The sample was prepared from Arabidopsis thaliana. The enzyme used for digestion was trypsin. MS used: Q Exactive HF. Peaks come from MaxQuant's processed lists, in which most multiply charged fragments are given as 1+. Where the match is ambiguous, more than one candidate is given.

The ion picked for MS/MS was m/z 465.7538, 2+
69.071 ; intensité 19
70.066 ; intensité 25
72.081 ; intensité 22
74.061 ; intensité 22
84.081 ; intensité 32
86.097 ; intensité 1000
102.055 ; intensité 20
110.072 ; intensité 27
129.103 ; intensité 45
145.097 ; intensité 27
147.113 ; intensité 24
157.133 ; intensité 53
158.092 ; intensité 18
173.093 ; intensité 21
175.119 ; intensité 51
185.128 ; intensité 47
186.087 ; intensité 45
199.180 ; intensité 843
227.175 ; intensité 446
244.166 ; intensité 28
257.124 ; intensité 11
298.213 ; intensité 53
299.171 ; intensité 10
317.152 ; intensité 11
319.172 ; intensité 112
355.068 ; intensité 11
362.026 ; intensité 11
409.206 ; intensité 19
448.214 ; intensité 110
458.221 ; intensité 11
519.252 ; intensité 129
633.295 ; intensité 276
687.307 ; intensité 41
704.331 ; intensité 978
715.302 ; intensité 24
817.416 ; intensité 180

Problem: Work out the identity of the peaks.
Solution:
- 175.119: y1
- 319.172: y3
- 448.214: y4
- 519.252: y5
- 633.295: y6
- 317.152: y6++
- 704.331: y7
- 817.416: y8
- 227.175: b2
- 298.213: b3
- 158.092: y1-NH3
- 687.307: y7-NH3
- 199.180: a2
- 157.133: int(LA-CO)
- 185.128: int(LA)
- 186.087: int(AN)
- 257.124: int(ANA)
- 299.171: int(LAN)
- 86.097: imm(L/I)
- 102.055: imm(E)

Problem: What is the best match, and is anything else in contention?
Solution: ILANAEGSR - high